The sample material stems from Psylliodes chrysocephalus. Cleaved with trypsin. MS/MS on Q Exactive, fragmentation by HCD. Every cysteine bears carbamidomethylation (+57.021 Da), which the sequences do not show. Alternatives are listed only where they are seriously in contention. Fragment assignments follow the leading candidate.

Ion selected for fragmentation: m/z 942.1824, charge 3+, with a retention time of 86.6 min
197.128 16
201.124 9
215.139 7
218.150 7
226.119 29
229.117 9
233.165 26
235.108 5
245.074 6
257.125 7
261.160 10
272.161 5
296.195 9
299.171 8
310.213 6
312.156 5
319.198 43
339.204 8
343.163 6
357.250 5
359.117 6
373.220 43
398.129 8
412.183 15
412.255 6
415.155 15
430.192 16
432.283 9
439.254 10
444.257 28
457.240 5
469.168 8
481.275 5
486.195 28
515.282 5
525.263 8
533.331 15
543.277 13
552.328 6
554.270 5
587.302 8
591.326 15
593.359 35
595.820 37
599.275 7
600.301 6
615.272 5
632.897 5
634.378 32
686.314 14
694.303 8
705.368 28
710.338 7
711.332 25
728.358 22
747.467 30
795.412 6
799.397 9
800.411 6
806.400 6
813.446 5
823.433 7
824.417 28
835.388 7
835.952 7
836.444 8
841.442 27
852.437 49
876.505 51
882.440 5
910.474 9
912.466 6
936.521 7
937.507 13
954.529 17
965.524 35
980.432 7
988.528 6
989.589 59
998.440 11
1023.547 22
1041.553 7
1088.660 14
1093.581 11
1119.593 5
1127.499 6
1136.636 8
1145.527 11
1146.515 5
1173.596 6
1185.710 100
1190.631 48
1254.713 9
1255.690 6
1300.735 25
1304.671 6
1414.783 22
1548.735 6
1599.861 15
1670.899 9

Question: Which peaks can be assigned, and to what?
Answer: y2 +AK (218.150), y3 +T (319.198), y4 +I (432.283), y5 +T (533.331), y6 +T (634.378), y7 +I (747.467), y8 +E (876.505), y9 +L (989.589), y10 +V (1088.660), y11 +P (1185.710), y11^2 (593.359), y12 +D (1300.735), y13 +N (1414.783), y15 +GQ (1599.861), y16 +A (1670.899), y16^2 (835.952), b2 +ID (229.117), b3 +N (343.163), b4 +S (430.192), b5 +L (543.277), b6 +G (600.301), b7 +Q (728.358), b8 +I (841.442), b9 +I (954.529), b10 +S (1041.553), b4-18 (412.183), b5-18 (525.263), b7-17 (711.332), b8-18 (823.433), b8-17 (824.417), b9-17 (937.507), b10-18 (1023.547), b11-18 (1136.636), a2 (201.124), a5 (515.282), a8 (813.446), int(PV) (197.128), int(IT) (215.139), int(AGQ) (257.125), int(SIA) (272.161), int(LGQ) (299.171), int(PVL) (310.213), int(DPV) (312.156), int(LGQI) (412.255), int(GQND) (415.155), int(PVLE) (439.254)

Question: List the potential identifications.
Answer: IDNSLGQIISIAGQNDPVLEITTITAK
Certainty: 0.99

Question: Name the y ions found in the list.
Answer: y2, y3, y4, y5, y6, y7, y8, y9, y10, y11, y12, y13, y15 and y16.

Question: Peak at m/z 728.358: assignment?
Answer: The ion at m/z 728.358 is b7, corresponding to the first 7 residues (IDNSLGQ), charge 1+.

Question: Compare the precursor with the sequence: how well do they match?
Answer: The calculated m/z comes out at 942.1816, for an error of +0.9 ppm.

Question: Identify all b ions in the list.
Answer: b2, b3, b4, b5, b6, b7, b8, b9 and b10.